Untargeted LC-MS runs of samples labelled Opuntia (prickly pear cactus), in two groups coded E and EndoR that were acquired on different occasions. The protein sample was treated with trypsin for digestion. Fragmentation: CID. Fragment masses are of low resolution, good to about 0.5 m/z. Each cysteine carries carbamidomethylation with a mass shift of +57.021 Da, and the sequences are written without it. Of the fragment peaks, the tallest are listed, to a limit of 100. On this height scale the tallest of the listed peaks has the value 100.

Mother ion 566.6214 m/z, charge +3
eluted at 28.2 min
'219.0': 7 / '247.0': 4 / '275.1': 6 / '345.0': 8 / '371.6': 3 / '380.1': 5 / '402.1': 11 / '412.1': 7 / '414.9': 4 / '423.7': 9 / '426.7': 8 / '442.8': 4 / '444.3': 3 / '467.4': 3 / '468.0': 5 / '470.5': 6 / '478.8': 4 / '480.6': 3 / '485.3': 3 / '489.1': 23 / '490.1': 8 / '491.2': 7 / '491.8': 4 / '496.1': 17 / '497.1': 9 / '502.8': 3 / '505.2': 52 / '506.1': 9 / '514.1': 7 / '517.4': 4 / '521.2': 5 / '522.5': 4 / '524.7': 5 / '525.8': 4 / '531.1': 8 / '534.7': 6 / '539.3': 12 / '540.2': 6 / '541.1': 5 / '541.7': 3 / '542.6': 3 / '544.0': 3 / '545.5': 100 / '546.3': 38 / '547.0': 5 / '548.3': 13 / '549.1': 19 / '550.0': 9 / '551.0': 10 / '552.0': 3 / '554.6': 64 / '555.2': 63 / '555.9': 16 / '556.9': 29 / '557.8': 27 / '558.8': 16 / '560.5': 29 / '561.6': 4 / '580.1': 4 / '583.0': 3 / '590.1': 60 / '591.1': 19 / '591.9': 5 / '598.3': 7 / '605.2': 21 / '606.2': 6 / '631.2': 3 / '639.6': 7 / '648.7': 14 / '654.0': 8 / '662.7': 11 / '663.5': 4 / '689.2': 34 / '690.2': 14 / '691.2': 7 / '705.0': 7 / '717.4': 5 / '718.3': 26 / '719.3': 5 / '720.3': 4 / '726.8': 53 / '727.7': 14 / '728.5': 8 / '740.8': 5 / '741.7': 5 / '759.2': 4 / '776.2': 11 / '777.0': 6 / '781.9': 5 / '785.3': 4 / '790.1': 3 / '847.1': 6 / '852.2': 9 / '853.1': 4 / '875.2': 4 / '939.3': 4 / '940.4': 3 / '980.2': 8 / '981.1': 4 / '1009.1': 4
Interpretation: KNPQYQSYVTSPSAK (prob. 0.99)
Mods: none; Chemical formula: C75H116N20O25; Intensity explained: 42%; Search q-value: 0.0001; Neutral mass: 1696.842 Da; Residues the ladder does not order: K1-Q4, P12-K15
Labelled peaks: 545.5 [b9-H2O²⁺]; 554.6 [b9²⁺]; 590.1 [y6]; 505.2 [b8²⁺]; 689.2 [y7]; 489.1 [y5]; 605.2 [b10²⁺]; 591.1 [y6 13C]; 496.1 [b8-H2O²⁺]; 648.7 [b11²⁺]; 690.2 [y7 13C]; 776.2 [b14²⁺ or y14-H2O²⁺]; 402.1 [y4]; 423.7 [b7²⁺]; 852.2 [y8]; 345.0 [y7²⁺]; 426.7 [y8²⁺]; 490.1 [y5 13C]; 468.0 [b4]; 853.1 [y8 13C]; 939.3 [y9]; 759.2 [b6]; 631.2 [b5]; 940.4 [y9 13C]